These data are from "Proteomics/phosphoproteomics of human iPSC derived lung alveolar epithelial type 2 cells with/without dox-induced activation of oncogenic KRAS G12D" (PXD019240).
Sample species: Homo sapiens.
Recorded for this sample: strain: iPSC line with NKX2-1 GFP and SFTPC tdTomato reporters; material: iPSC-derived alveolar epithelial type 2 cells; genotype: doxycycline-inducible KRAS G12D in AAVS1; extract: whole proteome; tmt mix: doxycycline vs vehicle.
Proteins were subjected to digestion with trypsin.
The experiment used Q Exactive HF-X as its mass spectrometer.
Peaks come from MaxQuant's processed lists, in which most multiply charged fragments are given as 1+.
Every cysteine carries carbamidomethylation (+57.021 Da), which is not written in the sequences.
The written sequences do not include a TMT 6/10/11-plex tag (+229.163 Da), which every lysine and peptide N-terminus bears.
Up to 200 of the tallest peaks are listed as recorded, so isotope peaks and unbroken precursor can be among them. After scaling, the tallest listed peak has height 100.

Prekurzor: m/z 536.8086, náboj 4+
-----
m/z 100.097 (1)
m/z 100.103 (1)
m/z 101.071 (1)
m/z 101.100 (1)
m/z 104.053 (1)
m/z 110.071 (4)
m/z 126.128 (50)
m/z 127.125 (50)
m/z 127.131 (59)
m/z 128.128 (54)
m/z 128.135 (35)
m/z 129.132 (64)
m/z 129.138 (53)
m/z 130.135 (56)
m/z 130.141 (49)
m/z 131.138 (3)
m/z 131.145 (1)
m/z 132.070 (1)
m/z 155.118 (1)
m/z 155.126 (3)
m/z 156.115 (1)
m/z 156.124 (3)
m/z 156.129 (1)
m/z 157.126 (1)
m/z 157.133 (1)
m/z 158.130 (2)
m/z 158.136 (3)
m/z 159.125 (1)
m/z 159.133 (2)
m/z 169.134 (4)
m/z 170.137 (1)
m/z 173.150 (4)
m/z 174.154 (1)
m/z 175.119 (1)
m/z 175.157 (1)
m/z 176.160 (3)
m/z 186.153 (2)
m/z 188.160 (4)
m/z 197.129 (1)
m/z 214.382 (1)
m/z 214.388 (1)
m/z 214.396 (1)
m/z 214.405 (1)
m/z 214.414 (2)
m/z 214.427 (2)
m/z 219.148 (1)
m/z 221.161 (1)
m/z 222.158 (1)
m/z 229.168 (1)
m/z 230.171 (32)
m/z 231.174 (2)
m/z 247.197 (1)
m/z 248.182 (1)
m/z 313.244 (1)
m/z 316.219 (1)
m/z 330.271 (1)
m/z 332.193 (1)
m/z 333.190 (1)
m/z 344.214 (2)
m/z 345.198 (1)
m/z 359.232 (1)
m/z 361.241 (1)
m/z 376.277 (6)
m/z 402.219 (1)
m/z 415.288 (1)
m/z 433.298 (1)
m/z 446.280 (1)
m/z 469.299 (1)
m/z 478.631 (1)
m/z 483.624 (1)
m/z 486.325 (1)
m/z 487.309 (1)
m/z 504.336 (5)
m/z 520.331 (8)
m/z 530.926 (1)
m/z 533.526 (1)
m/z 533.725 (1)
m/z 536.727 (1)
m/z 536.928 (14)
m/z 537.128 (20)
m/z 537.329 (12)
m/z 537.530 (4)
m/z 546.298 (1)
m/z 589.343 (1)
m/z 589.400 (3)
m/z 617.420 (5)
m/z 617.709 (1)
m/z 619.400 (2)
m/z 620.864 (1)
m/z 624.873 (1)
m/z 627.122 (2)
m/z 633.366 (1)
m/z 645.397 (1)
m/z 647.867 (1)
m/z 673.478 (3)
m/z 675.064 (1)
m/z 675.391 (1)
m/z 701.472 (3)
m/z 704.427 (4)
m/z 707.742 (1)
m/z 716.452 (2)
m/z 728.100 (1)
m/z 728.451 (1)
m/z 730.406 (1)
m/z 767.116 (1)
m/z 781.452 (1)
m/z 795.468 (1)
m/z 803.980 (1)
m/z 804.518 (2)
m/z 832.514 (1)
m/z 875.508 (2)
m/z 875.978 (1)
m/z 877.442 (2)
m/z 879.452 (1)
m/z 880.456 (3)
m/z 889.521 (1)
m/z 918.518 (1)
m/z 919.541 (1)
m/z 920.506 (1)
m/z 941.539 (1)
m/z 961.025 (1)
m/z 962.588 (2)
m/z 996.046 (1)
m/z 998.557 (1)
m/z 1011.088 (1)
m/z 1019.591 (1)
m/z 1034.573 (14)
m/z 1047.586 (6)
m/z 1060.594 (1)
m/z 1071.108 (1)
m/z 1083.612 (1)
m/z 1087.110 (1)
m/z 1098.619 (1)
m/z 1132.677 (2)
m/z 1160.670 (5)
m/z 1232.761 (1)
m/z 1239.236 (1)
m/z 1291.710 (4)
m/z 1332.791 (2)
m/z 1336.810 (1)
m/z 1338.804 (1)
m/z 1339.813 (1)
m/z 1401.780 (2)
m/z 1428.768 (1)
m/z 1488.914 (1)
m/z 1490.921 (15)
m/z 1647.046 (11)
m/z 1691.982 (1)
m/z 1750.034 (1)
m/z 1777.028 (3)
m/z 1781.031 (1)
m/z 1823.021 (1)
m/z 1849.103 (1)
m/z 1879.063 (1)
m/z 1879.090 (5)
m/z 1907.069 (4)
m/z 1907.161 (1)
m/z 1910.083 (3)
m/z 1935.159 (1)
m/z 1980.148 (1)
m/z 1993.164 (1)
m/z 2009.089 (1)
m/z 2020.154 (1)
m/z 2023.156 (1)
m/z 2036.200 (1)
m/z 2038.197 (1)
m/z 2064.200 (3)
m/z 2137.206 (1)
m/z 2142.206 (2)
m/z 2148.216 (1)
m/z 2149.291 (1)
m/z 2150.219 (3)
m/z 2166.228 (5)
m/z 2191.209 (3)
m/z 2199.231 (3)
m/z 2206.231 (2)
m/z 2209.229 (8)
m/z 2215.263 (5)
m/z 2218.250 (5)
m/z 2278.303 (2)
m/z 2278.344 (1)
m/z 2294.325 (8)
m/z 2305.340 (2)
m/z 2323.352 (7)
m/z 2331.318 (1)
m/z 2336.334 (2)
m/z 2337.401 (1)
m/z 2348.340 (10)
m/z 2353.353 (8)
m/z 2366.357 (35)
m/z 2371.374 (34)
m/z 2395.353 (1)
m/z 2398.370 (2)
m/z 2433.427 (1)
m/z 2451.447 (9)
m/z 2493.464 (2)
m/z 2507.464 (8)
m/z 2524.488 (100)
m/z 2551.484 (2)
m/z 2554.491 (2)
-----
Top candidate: DSSGNKIMHPVSGK, high
PTMs: only the fixed ones; Molecular formula: C84[13C]12H161N22[15N]3O27S; Calculated monoisotopic mass: 2143.2028 Da; Bond coverage: 9 of 13; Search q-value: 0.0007; Species: Homo sapiens; Measured neutral mass: 2143.205 Da; Residues the ladder does not order: S2-K6
Ions assigned: imm(M) = 104.053, imm(H) = 110.071, reporter ion = 126.128, reporter ion = 127.125, reporter ion = 127.131, reporter ion = 128.128, reporter ion = 128.135, reporter ion = 129.132, reporter ion = 129.138, reporter ion = 130.135, reporter ion = 130.141, reporter ion = 131.138, reporter ion = 131.145, intact tag = 230.171, intact tag isotope = 231.174, b1 = 345.198, y1 = 376.277, y2-H2O = 415.288, y2 = 433.298, y3 = 520.331, y4 = 619.400, y5 = 716.452, b13-H2O 2+ = 875.978, a6 = 1019.591, b6 = 1047.586, a7 = 1132.677, b7 = 1160.670, b8 = 1291.710, b9 = 1428.768